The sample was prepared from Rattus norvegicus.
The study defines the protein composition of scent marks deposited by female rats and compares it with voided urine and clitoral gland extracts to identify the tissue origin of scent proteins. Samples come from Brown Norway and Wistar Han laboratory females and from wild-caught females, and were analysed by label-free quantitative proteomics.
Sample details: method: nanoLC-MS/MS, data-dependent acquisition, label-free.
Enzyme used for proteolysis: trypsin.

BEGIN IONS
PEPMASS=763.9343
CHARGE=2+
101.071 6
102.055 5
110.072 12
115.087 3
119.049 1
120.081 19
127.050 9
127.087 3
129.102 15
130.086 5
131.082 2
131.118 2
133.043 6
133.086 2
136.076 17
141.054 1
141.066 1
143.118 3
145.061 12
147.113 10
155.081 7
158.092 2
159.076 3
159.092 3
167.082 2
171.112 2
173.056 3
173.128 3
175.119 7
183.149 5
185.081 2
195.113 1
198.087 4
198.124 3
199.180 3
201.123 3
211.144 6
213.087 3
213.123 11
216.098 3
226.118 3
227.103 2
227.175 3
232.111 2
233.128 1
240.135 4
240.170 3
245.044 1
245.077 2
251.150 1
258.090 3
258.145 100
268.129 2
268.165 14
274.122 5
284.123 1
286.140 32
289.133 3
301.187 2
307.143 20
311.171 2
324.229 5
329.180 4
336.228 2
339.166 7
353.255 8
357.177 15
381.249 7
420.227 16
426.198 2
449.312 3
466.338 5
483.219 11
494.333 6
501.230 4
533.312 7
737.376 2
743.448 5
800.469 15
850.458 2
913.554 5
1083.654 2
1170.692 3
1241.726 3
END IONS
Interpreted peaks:
y1+ +K 147.113
y2+ +C[+57.0215] 307.143
y3+ +L 420.227
y4+ +I 533.312
y6+ +PL 743.448
y7+ +G 800.469
y8+ +I 913.554
y10+ +GL 1083.654
y11+ +S 1170.692
y12+ +A 1241.726
b1+ +[+57.0215]-D 173.056
b2+ +I 286.140
b3+ +A 357.177
b5+ +SG 501.230
y1-H2O+ 129.102
y1-NH3+ 130.086
y2-H2O+ 289.133
b2-H2O+ 268.129
b3-H2O+ 339.166
b4-H2O+ 426.198
b5-H2O+ 483.219
a1+ 145.061
a2+ 258.145
a3+ 329.180
internal GP-CO 127.087
internal AS-CO 131.082
internal AS-H2O 141.066
internal GL-CO 143.118
internal GP 155.081
internal AS 159.076
internal GL 171.112
internal PL-CO 183.149
internal ASG-H2O 198.087
internal LI-CO 199.180
internal PL 211.144
internal ASG 216.098
internal LI 227.175
internal IGP 268.165
internal LC[+57.0215] 274.122
internal PLI 324.229
internal LIGP 381.249
imm(C(cam)) 133.043
Sequence: [+57.0215]-DIASGLIGPLILC[+57.0215]K [leaning, 80%]; else D[+57.0215]IASGLIGPLILC[+57.0215]K [doubtful, 5%]
These differ only in where the modification sits.
Protein's organism: Rattus norvegicus; Measured neutral mass: 1525.854 Da